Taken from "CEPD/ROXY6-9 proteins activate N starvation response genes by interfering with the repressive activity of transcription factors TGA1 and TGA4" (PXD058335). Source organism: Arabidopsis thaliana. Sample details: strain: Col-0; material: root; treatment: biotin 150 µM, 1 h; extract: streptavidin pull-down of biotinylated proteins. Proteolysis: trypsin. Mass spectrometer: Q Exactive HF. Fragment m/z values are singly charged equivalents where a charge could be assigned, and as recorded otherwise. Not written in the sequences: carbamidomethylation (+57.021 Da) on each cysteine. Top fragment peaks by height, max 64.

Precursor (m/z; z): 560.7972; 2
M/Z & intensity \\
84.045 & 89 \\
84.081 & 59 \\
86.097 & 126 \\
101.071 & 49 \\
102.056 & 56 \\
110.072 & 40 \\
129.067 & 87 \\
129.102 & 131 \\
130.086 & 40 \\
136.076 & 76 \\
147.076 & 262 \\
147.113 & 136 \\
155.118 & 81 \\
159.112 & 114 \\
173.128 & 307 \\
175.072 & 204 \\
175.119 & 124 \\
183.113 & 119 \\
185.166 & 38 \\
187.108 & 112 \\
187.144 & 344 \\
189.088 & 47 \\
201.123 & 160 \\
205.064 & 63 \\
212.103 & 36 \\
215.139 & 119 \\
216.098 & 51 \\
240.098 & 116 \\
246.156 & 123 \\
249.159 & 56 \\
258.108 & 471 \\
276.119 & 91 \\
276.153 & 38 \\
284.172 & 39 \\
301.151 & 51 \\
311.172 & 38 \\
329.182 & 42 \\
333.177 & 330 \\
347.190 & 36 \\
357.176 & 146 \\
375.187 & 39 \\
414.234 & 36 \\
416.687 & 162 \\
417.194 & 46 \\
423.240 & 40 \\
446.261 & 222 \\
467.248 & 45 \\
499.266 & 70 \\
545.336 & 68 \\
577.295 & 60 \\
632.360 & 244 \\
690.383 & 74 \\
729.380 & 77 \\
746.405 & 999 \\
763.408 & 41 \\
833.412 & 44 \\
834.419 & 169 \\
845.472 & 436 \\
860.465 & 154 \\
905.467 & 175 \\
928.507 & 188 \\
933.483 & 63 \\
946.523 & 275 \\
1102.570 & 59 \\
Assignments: y1 = 147.113, y2 = 276.153, y3 = 333.177, y4 = 446.261, y6 = 632.360, y7 = 746.405, y8 = 845.472, y8++ = 423.240, y9 = 946.523, b2 = 175.072, b3 = 276.119, b4 = 375.187, y1-H2O = 129.102, y1-NH3 = 130.086, y7-NH3 = 729.380, y8-H2O++ = 414.234, y9-H2O = 928.507, b3-H2O = 258.108, b4-H2O = 357.176, a2 = 147.076, a4 = 347.190, internal-SV-CO = 159.112, internal-TV-CO = 173.128, internal-TV-H2O = 183.113, internal-SV = 187.108, internal-ST = 189.088, internal-TV = 201.123, internal-VNS = 301.151, immonium E-H2O = 84.045, immonium K-NH3 = 84.081, immonium L/I = 86.097, immonium E = 102.056
Candidates:
1. SSTVNSVIGEK, 99%
Calculated mass: 1119.5772 Da; Matched intensity: 67%; Cleavages seen: 8 of 10